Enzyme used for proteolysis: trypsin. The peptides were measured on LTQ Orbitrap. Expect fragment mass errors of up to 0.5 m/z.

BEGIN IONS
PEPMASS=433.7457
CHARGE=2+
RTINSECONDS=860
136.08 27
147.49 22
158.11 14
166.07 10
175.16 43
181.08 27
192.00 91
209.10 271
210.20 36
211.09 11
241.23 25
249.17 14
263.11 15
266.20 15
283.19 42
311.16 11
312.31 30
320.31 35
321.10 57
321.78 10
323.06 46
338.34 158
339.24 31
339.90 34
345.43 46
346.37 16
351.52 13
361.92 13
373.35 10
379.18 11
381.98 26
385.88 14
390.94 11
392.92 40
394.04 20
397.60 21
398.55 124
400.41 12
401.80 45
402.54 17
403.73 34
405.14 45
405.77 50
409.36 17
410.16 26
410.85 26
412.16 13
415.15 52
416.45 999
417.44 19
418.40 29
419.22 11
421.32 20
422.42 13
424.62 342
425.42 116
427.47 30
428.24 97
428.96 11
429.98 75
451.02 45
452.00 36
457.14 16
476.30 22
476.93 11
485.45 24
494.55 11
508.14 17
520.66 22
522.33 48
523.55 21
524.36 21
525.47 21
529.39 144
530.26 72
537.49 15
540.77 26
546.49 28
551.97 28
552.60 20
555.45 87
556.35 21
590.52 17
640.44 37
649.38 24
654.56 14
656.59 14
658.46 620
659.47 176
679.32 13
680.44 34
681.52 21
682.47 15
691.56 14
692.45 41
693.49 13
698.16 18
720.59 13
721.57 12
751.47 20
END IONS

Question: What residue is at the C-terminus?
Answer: R = arginine.

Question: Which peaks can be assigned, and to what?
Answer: y1 = 175.16, y4 = 416.45, y5 = 529.39, y6 = 658.46, y7^2 = 398.55, b2 = 209.10, b3 = 338.34, b5 = 522.33, b7 = 692.45, y6-H2O = 640.44, b3-H2O = 320.31, a2 = 181.08, precursor-H2O^2 = 424.62, y4 iso1 = 417.44, y6 iso1 = 659.47, b7 iso1 = 693.49

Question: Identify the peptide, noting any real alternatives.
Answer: AHEIAGLR
Reliability: 99%
Also possible: none in contention

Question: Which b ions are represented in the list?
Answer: b2, b3, b5 and b7.

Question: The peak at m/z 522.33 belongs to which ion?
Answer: m/z 522.33 represents b5, namely the first 5 residues (AHEIA), charge 1+.